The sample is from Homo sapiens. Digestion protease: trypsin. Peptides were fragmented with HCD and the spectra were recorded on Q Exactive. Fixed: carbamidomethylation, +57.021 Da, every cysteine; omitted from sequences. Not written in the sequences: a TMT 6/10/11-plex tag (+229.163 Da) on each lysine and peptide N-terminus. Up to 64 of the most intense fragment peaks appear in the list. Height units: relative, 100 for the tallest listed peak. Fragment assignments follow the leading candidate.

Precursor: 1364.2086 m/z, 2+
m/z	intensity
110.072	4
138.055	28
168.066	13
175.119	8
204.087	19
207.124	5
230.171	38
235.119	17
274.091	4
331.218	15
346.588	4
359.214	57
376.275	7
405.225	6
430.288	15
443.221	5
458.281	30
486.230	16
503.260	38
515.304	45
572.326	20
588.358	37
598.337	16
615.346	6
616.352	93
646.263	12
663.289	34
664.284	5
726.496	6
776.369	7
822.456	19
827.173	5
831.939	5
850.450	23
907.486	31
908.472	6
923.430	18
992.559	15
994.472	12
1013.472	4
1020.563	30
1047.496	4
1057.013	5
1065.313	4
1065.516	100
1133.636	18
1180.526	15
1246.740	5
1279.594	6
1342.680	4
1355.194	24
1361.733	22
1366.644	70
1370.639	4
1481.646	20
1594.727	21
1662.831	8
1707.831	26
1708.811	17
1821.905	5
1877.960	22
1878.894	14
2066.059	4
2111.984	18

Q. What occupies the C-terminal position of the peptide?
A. Arginine, i.e. R.

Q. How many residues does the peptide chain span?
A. 24 residues long.

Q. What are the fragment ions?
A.
m/z 110.072: H immonium
m/z 175.119: y1
m/z 207.124: internal PH-28
m/z 230.171: intact tag
m/z 235.119: internal PH
m/z 331.218: a1
m/z 359.214: b1
m/z 405.225: internal PHGI
m/z 430.288: a2
m/z 458.281: b2
m/z 486.230: y5-17
m/z 503.260: y5
m/z 515.304: b3
m/z 588.358: a4
m/z 598.337: b4-18
m/z 616.352: b4
m/z 646.263: y6-17
m/z 663.289: y6
m/z 776.369: y7
m/z 831.939: b14(2+)
m/z 850.450: b6
m/z 907.486: b7
m/z 923.430: y8
m/z 994.472: y9
m/z 1020.563: b8
m/z 1047.496: y10-18
m/z 1065.516: y10
m/z 1133.636: b9
m/z 1180.526: y11
m/z 1246.740: b10
m/z 1279.594: y12
m/z 1355.194: prec-18(2+)
m/z 1366.644: y13
m/z 1481.646: y14
m/z 1594.727: y15
m/z 1707.831: y16
m/z 1877.960: y18

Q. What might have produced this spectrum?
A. EVGTPHGIILDSVDAAFICPGSSR - very strong, 99%